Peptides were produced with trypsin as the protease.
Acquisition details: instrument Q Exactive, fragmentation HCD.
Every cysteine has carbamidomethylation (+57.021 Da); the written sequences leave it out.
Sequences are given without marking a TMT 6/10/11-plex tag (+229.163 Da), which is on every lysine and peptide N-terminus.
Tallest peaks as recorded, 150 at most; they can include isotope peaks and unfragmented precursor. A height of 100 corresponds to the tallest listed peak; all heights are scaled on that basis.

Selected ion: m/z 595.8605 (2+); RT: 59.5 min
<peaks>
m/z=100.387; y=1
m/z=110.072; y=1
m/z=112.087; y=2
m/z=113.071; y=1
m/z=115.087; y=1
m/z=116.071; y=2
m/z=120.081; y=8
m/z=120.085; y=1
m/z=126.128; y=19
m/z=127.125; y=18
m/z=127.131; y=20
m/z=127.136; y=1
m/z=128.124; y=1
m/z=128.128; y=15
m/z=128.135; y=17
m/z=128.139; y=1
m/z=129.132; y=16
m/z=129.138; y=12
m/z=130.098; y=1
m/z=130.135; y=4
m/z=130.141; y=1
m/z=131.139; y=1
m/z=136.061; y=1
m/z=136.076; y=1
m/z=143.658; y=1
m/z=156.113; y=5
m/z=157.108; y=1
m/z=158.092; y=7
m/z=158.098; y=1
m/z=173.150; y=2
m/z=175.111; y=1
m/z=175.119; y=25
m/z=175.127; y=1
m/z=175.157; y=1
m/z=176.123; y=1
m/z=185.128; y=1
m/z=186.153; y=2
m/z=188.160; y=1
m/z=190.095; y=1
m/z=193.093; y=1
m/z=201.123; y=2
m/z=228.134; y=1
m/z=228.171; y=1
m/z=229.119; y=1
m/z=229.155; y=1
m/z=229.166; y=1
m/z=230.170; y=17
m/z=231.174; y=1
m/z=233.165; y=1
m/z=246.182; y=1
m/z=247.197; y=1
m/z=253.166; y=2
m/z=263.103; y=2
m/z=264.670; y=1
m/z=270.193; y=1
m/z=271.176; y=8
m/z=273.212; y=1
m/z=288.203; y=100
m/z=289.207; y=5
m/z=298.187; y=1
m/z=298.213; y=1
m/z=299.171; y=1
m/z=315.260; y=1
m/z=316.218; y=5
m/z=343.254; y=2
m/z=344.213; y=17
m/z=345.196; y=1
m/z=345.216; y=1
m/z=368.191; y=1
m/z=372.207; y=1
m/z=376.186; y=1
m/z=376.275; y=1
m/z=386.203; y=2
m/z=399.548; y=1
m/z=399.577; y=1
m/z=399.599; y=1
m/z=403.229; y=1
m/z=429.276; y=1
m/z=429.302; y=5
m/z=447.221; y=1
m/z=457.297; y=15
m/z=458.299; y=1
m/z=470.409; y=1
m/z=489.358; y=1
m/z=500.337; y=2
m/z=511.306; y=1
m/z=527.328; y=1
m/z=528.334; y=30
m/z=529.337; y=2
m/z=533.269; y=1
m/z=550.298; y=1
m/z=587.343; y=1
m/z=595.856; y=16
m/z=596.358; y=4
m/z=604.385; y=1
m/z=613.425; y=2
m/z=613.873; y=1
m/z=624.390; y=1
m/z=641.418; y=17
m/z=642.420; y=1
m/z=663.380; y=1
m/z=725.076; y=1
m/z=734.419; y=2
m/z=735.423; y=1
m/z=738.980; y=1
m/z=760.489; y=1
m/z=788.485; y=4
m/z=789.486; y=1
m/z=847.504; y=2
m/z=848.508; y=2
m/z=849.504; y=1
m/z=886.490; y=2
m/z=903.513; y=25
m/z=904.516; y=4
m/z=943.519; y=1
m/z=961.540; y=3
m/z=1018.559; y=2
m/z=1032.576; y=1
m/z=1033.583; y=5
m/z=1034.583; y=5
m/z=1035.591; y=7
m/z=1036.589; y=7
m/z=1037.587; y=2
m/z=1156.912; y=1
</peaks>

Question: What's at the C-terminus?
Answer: Arginine [R].

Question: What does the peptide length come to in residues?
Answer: 8 residues in total.

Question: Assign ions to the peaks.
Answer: {"175.12": "y1", "288.20": "y2", "403.23": "y3", "550.30": "y4", "663.38": "y5", "734.42": "y6", "847.50": "y7", "344.21": "b1", "457.30": "b2", "528.33": "b3", "641.42": "b4", "788.49": "b5", "903.51": "b6", "157.11": "y1-H2O", "158.09": "y1-NH3", "270.19": "y2-H2O", "271.18": "y2-NH3", "386.20": "y3-NH3", "533.27": "y4-NH3", "511.31": "b3-NH3", "624.39": "b4-NH3", "886.49": "b6-NH3", "316.22": "a1", "429.30": "a2", "500.34": "a3", "613.43": "a4", "760.49": "a5", "587.34": "precursor-NH3^2", "595.86": "precursor^2", "185.13": "internal-LA", "201.12": "internal-DL-CO", "229.12": "internal-DL", "263.10": "internal-FD", "298.21": "internal-LAI", "376.19": "internal-IFD", "447.22": "internal-AIFD", "112.09": "imm. R-NH3", "120.08": "imm. F", "230.17": "tag ion", "126.13": "reporter", "127.13": "reporter", "127.13": "reporter", "127.14": "reporter", "128.12": "reporter", "128.13": "reporter", "128.14": "reporter", "128.14": "reporter", "129.13": "reporter", "129.14": "reporter", "130.14": "reporter", "130.14": "reporter", "131.14": "reporter", "176.12": "y1 isotope", "231.17": "tag ion isotope", "289.21": "y2 isotope", "345.22": "b1 isotope", "458.30": "b2 isotope", "529.34": "b3 isotope", "596.36": "precursor^2 isotope", "642.42": "b4 isotope", "735.42": "y6 isotope", "789.49": "b5 isotope", "904.52": "b6 isotope"}

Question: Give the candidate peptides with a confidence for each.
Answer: NLAIFDLR (99%)

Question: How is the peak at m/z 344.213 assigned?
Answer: The ion b1 gives the peak at m/z 344.213; it corresponds to the first residue (N), charge 1+.

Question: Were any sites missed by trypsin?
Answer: No site was missed.

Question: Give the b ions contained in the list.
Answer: b1, b2, b3, b4, b5 and b6.